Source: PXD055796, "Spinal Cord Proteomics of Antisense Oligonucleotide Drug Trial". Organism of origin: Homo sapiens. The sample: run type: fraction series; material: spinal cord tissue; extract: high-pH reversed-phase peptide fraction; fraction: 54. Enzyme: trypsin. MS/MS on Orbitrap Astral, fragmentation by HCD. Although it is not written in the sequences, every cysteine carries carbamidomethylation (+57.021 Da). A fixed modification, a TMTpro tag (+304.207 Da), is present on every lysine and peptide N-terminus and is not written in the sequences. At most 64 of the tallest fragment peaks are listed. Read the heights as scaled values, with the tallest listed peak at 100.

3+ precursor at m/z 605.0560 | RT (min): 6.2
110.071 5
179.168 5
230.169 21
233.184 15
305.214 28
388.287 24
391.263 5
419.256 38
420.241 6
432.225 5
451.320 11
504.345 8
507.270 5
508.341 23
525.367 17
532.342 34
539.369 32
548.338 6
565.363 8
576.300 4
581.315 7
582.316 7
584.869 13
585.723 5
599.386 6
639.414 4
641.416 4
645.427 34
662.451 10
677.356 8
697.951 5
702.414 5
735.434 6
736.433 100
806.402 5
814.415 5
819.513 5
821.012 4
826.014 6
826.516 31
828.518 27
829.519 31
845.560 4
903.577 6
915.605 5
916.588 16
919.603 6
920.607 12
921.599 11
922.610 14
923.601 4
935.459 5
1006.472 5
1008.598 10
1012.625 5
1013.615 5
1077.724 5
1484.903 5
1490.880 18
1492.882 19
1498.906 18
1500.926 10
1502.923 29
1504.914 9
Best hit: NLLKPMGK
Confidence: 99%
Explained intensity: 41% | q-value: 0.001 | Species: Homo sapiens | Observed mass: 1812.146 Da | Specificity: one end was not made by the enzyme
Fragment assignments: 451.320 -> y1; 508.341 -> y2; 736.433 -> y4; 584.869 -> y5^2; 641.416 -> y6^2; 697.951 -> y7^2; 419.256 -> b1; 532.342 -> b2; 645.427 -> b3; 1077.724 -> b4; 539.369 -> b4^2; 391.263 -> a1; 504.345 -> a2; 599.386 -> precursor-NH3^3; 305.214 -> tag ion